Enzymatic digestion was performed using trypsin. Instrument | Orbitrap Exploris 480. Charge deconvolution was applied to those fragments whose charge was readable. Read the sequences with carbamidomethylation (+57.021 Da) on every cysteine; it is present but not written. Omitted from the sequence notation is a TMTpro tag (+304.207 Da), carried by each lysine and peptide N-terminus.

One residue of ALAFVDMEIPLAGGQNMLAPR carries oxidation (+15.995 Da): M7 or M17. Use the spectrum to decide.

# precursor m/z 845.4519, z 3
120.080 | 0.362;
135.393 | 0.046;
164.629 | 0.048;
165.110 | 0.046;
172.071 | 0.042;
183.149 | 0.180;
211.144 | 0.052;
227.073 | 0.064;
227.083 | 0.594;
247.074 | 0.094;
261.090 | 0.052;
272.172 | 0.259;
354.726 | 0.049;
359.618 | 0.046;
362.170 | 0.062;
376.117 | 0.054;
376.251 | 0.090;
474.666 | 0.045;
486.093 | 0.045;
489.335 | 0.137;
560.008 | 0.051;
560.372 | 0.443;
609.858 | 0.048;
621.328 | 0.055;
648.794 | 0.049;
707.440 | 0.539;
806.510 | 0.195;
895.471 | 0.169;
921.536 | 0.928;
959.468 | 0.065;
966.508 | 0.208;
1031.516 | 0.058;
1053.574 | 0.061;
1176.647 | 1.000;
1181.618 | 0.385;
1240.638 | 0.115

ion(s): y_9+ at 959.468, b_8+ at 1181.618 and y_12+ at 1240.638 | fits: M17 | does not fit: M7. The site turns out to be M17: ALAFVDMEIPLAGGQNM(ox)LAPR.

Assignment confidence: 0.99
Peak labels: 272.172: y_2+; 959.468: y_9+; 1240.638: y_12+; 376.251: b_1+; 489.335: b_2+; 560.372: b_3+; 707.440: b_4+; 806.510: b_5+; 921.536: b_6+; 1181.618: b_8+; 895.471: y_9-CH4SO+; 966.508: y_10-CH4SO+; 1176.647: y_12-CH4SO+; 183.149: internal-IP-CO; 211.144: internal-IP; 247.074: internal-DM; 261.090: internal-ME; 362.170: internal-FVD; 376.117: internal-DME; 120.080: Imm-F